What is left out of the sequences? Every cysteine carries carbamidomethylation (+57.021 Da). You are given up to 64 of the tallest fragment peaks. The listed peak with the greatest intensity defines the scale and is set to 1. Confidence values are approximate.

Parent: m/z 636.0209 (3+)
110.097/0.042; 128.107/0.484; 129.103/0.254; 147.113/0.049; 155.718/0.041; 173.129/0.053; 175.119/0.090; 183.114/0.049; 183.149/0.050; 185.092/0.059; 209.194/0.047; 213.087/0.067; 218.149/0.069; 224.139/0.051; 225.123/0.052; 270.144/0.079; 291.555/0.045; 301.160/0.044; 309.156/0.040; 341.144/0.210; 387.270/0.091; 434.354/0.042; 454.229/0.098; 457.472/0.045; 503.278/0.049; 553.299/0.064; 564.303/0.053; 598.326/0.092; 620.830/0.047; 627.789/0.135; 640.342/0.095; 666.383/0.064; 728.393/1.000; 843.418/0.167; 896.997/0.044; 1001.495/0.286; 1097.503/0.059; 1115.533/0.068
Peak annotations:
147.113	y1
218.149	y2
503.278	y5
640.342	y6
564.303	y10²⁺
620.830	y11²⁺
896.997	y16²⁺
598.326	y16³⁺
454.229	b4
666.383	b6
129.103	y1-H2O
183.149	a2
Potential peptides:
- IPDQLVILDMKHGVEAK, 0.90
Mods: none; Elemental formula: C85H144N22O25S; Error: +0.8 ppm; Explained intensity: 22%; Bonds covered: 8 of 16; Taxon: Homo sapiens; Neutral mass: 1905.041 Da; Residues the ladder does not order: P2-Q4, L5-V6, L8-K11, G13-E15

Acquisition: The sample was sourced from Homo sapiens. Conditions of this sample: run type: fraction series; material: kidney cortex biopsy, pooled; fraction: gel slice 21. The peptides result from digestion with trypsin. The instrument used was Q Exactive HF.